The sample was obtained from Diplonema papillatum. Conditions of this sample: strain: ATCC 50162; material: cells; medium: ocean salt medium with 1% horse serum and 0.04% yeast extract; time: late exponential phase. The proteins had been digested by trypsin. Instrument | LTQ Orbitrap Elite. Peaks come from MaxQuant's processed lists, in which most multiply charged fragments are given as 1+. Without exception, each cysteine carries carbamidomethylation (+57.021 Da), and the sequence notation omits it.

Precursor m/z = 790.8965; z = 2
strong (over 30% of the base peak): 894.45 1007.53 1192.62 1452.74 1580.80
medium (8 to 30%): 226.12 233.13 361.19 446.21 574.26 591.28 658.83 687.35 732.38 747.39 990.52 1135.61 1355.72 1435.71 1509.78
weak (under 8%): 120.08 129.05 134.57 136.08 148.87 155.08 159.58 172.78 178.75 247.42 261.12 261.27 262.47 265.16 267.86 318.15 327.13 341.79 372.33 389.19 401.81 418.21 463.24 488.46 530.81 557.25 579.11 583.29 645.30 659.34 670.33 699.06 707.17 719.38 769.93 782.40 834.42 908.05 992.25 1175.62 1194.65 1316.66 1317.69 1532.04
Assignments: 265.16 [y(2) +FV], 591.28 [y(5) +PDN], 747.39 [y(6) +R], 894.45 [y(7) +F], 1007.53 [y(8) +I], 1135.61 [y(9) +Q], 1192.62 [y(10) +G], 1452.74 [y(12) +PY], 1509.78 [y(13) +G], 226.12 [b(3) +AGP], 389.19 [b(4) +Y], 446.21 [b(5) +G], 574.26 [b(6) +Q], 687.35 [b(7) +I], 834.42 [b(8) +F], 990.52 [b(9) +R], 1316.66 [b(12) +PDN], 658.83 [b(12)²⁺], 732.38 [b(13)²⁺ +F], 361.19 [y(3)-H2O], 1435.71 [y(12)-NH3], 557.25 [b(6)-NH3], 670.33 [b(7)-NH3], 418.21 [a(5)], 782.40 [parent-NH3²⁺], 1580.80 [parent], 155.08 [int(GP)], 318.15 [int(GPY)], 327.13 [int(PDN)], 120.08 [imm. F], 136.08 [imm. Y]
Peptide call: AGPYGQIFRPDNFV (almost certain, 99%)
Modifications: none; Chemical formula: C74H105N19O20; Calculated monoisotopic mass: 1579.7783 Da; Precursor error: +0.1 ppm; Matched intensity: 81%; Cleavages seen: 11 of 13; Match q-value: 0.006; Cleavage: one end was not made by the enzyme; Order not fixed by the main ion series: P10-N12